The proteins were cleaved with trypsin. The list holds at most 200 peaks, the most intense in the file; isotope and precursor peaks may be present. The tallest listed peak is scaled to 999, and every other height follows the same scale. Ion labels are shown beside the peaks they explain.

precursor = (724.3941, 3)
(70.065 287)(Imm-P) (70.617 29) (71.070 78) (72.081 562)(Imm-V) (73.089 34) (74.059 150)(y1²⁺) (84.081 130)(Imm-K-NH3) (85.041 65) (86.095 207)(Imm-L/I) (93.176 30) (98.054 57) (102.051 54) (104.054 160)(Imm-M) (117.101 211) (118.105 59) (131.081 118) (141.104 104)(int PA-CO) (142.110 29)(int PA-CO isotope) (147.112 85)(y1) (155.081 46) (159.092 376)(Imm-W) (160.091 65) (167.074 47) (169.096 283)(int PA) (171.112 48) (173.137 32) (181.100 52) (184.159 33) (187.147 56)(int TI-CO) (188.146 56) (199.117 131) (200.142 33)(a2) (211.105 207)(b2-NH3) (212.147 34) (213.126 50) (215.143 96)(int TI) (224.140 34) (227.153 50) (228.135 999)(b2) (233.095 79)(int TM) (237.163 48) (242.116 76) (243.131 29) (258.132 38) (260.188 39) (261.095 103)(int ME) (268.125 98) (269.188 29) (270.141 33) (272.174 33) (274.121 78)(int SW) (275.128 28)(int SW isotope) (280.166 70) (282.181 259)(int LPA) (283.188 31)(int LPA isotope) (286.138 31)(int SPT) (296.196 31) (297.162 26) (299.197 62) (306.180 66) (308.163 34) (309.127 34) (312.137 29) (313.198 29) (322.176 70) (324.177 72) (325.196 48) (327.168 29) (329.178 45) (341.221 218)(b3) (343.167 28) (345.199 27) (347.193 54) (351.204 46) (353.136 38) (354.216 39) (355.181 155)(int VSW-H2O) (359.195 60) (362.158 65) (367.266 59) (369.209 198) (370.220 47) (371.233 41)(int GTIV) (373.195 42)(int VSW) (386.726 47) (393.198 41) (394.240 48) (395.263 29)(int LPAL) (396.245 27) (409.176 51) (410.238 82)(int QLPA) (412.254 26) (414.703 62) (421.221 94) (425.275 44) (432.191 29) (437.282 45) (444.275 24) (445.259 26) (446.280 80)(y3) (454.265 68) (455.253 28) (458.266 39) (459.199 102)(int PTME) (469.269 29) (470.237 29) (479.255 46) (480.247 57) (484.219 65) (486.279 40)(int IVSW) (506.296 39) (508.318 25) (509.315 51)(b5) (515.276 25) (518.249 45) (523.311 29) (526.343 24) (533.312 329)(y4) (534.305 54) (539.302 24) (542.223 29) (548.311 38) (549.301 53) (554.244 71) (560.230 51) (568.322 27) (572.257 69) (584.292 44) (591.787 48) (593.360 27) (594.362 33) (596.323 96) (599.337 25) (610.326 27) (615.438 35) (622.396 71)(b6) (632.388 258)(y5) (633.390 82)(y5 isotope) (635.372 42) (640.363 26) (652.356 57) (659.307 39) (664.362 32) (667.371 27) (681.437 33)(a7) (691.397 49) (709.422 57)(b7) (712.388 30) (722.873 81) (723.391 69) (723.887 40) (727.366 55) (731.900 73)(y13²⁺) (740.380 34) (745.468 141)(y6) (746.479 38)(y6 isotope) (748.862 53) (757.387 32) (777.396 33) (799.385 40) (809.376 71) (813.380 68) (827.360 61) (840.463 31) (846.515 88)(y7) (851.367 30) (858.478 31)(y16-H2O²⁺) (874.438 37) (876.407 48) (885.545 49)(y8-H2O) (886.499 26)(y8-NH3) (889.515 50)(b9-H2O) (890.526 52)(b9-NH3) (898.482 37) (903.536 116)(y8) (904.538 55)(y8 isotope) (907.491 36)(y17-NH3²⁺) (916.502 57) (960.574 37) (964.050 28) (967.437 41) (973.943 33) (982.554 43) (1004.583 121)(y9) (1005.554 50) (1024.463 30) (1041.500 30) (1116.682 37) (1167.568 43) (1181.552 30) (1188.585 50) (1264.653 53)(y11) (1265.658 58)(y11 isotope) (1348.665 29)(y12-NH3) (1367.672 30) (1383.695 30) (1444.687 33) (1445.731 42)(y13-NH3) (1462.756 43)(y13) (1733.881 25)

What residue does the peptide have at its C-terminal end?
The residue is lysine (K).

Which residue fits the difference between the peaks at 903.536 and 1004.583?
Delta = 101.047; match: threonine (T) (residue mass 101.048).

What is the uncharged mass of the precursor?
2170.160 Da, calculated as (m/z − 1.00728) × 3.

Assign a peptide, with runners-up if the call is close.
VQLPALSPTMETGTIVSWLK (0.99)

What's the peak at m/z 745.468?
m/z 745.468: y6, the last 6 residues (IVSWLK), charge 1+.

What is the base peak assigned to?
At m/z 228.135: b2, corresponding to the first 2 residues (VQ), charge 1+.

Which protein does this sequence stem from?
Acetyltransferase component of pyruvate dehydrogenase complex (LOC100576646, A0A7M7MQF4), residues 71 to 90.

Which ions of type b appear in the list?
b2, b3, b5, b6 and b7.